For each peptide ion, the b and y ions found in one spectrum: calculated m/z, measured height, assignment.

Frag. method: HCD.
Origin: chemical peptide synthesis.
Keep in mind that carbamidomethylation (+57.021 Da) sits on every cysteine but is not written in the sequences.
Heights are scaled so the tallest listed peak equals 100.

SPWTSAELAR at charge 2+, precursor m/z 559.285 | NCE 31
1. Masse 175.119, Int. 11 = y_1
2. Masse 185.092, Int. 30 = b_2
3. Masse 246.156, Int. 4 = y_2
4. Masse 359.240, Int. 8 = y_3
5. Masse 371.171, Int. 16 = b_3
6. Masse 467.243, Int. 4 = y_8++
7. Masse 472.219, Int. 9 = b_4
8. Masse 488.283, Int. 8 = y_4
9. Masse 515.769, Int. 33 = y_9++
10. Masse 646.352, Int. 73 = y_6
11. Masse 747.400, Int. 100 = y_7
12. Masse 933.479, Int. 64 = y_8
13. Masse 943.452, Int. 1 = b_9

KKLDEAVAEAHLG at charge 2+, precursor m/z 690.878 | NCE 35
1. Masse 189.123, Int. 13 = y_2
2. Masse 257.197, Int. 41 = b_2
3. Masse 326.182, Int. 100 = y_3
4. Masse 370.281, Int. 23 = b_3
5. Masse 392.732, Int. 3 = b_7++
6. Masse 397.219, Int. 34 = y_4
7. Masse 428.250, Int. 8 = b_8++
8. Masse 485.308, Int. 19 = b_4
9. Masse 492.772, Int. 9 = b_9++
10. Masse 526.262, Int. 16 = y_5
11. Masse 596.820, Int. 47 = b_11++
12. Masse 597.299, Int. 43 = y_6
13. Masse 614.351, Int. 10 = b_5
14. Masse 626.830, Int. 13 = y_12++
15. Masse 653.362, Int. 9 = b_12++
16. Masse 685.388, Int. 19 = b_6
17. Masse 696.367, Int. 14 = y_7
18. Masse 767.405, Int. 16 = y_8
19. Masse 784.456, Int. 25 = b_7
20. Masse 855.493, Int. 20 = b_8
21. Masse 896.447, Int. 13 = y_9
22. Masse 984.536, Int. 32 = b_9
23. Masse 1011.474, Int. 20 = y_10
24. Masse 1055.573, Int. 96 = b_10
25. Masse 1124.558, Int. 29 = y_11
26. Masse 1192.632, Int. 4 = b_11
27. Masse 1252.653, Int. 6 = y_12

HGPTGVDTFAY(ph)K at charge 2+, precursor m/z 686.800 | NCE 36
1. Masse 147.113, Int. 27 = y_1
2. Masse 195.088, Int. 100 = b_2
3. Masse 383.180, Int. 2 = b_8++
4. Masse 390.142, Int. 84 = y_2
5. Masse 393.188, Int. 3 = b_4
6. Masse 450.210, Int. 2 = b_5
7. Masse 461.180, Int. 50 = y_3
8. Masse 462.199, Int. 2 = y_7++
9. Masse 549.278, Int. 14 = b_6
10. Masse 589.760, Int. 7 = y_10++
11. Masse 608.248, Int. 22 = y_4
12. Masse 664.305, Int. 19 = b_7
13. Masse 709.296, Int. 30 = y_5
14. Masse 765.353, Int. 17 = b_8
15. Masse 824.323, Int. 24 = y_6
16. Masse 912.421, Int. 14 = b_9
17. Masse 923.391, Int. 3 = y_7
18. Masse 980.412, Int. 20 = y_8
19. Masse 983.458, Int. 18 = b_10
20. Masse 1081.460, Int. 12 = y_9
21. Masse 1178.513, Int. 23 = y_10
22. Masse 1226.488, Int. 3 = b_11
23. Masse 1235.534, Int. 18 = y_11